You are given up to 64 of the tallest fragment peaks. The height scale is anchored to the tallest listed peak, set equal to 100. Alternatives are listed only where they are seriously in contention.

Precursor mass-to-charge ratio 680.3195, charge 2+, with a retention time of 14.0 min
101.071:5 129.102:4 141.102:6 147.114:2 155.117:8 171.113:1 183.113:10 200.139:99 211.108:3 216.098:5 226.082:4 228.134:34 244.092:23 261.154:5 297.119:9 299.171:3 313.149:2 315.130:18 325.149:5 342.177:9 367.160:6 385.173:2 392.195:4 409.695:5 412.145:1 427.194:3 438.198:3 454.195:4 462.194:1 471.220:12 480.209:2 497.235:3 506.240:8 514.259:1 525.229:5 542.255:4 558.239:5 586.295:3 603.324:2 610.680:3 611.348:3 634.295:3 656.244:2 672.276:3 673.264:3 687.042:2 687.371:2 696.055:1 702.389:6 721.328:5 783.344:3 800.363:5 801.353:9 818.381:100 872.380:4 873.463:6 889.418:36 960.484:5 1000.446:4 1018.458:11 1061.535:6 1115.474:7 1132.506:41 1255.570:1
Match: NINEAPSQNMNK
Posterior probability: 99%
Mass error: -0.3 ppm
Backbone bonds with an ion: 10 of 11
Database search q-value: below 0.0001
Source protein: Vacuolar protein sorting-associated protein 26 (NEZAVI_LOCUS1060, A0A9P0E798)
Protein positions: 352-363
Labelled peaks: 101.07 is imm. Q, 129.10 is y1-H2O, 147.11 is y1, 200.14 is a2, 211.11 is b2-NH3, 216.10 is internal SQ, 226.08 is internal NE-H2O, 228.13 is b2, 244.09 is internal NE, 261.15 is y2, 297.12 is internal NEA-H2O, 313.15 is internal PSQ, 315.13 is internal NEA, 325.15 is b3-NH3, 342.18 is b3, 385.17 is internal EAPS, 392.20 is y3, 409.70 is y7++, 427.19 is internal PSQN, 454.20 is b4-NH3, 471.22 is b4, 506.24 is y4, 514.26 is a5, 525.23 is b5-NH3, 542.26 is b5, 558.24 is y10-NH3++, 634.30 is y5, 672.28 is internal PSQNMN, 721.33 is y6, 800.36 is y7-H2O, 801.35 is y7-NH3, 818.38 is y7, 889.42 is y8, 1000.45 is y9-H2O, 1018.46 is y9, 1115.47 is y10-NH3, 1132.51 is y10
Probable second peptide in the scan: VAQTSGGGVNSINR (2+, m/z 680.35): 171.11 is b2, 299.17 is b3, 603.32 is y5, 702.39 is y6, 960.48 is y10, 1061.54 is y11

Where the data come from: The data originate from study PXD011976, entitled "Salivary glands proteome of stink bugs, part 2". Species of origin: Nezara viridula. Sample details: material: salivary glands; sex and stage: mature female; extract: soluble protein extract, trypsin digest. The digest was prepared with trypsin. Analysis was carried out on Q Exactive Plus.